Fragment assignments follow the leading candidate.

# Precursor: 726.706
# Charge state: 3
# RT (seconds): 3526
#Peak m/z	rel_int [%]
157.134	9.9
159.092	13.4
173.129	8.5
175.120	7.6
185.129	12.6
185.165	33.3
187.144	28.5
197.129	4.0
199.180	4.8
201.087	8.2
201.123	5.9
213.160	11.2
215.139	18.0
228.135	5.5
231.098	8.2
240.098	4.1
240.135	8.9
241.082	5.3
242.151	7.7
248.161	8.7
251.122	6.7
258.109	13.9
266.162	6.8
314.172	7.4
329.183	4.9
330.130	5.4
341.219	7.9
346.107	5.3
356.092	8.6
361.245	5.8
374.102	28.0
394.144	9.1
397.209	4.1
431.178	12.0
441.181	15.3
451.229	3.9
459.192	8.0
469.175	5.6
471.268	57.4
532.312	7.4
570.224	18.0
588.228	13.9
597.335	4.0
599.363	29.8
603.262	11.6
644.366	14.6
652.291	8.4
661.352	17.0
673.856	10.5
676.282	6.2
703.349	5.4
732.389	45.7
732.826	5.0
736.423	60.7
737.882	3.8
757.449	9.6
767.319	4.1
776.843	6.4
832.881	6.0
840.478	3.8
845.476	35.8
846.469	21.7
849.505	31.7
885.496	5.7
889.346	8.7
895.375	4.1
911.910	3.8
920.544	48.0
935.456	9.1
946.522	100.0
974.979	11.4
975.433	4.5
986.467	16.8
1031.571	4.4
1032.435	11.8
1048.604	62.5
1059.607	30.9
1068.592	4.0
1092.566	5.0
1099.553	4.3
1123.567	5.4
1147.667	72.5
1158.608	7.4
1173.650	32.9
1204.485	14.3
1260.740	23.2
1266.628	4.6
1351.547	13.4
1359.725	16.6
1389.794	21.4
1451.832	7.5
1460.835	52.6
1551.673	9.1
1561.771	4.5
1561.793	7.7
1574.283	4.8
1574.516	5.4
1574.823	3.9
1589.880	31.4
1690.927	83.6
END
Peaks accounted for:
y4: 532.312
y5: 661.352
y6: 732.389
y7: 845.476
y8: 946.522
y9: 1059.607
y10: 1173.650
y11: 1359.725
y12^2: 737.882
y13: 1561.793
b2: 213.160
b3: 341.219
y16-NH3^2: 974.979
a2: 185.165
int. LAE: 314.172
int. NIT: 329.183
int. AEE: 330.130
immonium W: 159.092
Best candidate: VLQEFSDWNITLAEEQKK 0.99
Elemental formula: C98H152N24O32
Bonds covered: 12 of 17
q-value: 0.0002
Protein: Putative lipopolysaccharide transport protein B: ATP-binding component of ABC superfamily (lptB, A0A0B7GXN9)
Protein positions: 29-46
Stretches of unproven order: V1-L2, E4-F5, E15-K18

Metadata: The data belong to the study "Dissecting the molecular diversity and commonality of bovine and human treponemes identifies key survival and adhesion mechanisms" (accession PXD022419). Recorded for this sample: organism: Treponema phagedenis; material: cell pellet. Protease: trypsin. Which instrument? Q Exactive.